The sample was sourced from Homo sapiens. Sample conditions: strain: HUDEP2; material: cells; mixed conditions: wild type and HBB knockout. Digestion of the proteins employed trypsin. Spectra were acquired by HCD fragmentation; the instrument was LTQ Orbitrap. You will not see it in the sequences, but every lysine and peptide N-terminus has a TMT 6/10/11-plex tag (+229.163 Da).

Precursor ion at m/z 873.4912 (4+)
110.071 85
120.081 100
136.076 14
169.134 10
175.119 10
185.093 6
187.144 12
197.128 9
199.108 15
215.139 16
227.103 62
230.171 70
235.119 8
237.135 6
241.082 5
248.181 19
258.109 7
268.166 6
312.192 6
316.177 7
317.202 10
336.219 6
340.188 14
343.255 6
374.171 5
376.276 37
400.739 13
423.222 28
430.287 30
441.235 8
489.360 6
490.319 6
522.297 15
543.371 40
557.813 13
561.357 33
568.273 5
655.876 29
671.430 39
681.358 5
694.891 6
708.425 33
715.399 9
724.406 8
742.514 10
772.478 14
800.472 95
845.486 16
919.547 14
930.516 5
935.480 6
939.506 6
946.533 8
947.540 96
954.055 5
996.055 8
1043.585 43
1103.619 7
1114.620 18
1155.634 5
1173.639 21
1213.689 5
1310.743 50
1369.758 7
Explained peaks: 120.081 (immonium F), 947.540 (b6), 800.472 (b5), 110.071 (immonium H), 230.171 (whole tag), 227.103 (internal PE), 1310.743 (y10), 1043.585 (y7), 543.371 (b3), 671.430 (b4), 376.276 (y1), 708.425 (y4), 561.357 (y3), 430.287 (b2), 655.876 (y10 2+), 1173.639 (b8), 1114.620 (y8), 215.139 (internal IT), 845.486 (y5), 199.108 (internal PT), 522.297 (y7 2+), 919.547 (a6), 340.188 (internal PEI), 772.478 (a5), 557.813 (y8 2+), 187.144 (internal IT-CO), 317.202 (b1), 169.134 (internal PV-CO), 715.399 (y11-H2O 2+), 197.128 (internal PV), 724.406 (y11 2+), 996.055 (y16 2+), 441.235 (internal PEIT), 946.533 (y6), 235.119 (internal HP), 258.109 (internal QE), 1369.758 (b10-H2O), 939.506 (y15 2+), 237.135 (internal VH), 268.166 (internal PVA), 1213.689 (y9), 930.516 (b6-NH3), 1155.634 (b8-H2O), 374.171 (internal EFP)
Likeliest peptide: SIIQEFPEITILTTEVHPVAPTHFGQK - 99%
Mods: only the fixed ones; Molecular formula: C156[13C]8H258N36[15N]2O45; Precursor error: +2.3 ppm; Bond coverage: 19 of 26; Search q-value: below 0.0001; Protein: Uracil phosphoribosyltransferase homolog (UPRT, Q96BW1); Location: 278-304; Measured neutral mass: 3489.936 Da; Residues the ladder does not order: P7-E8, I9-I11, T13-V16, G25-Q26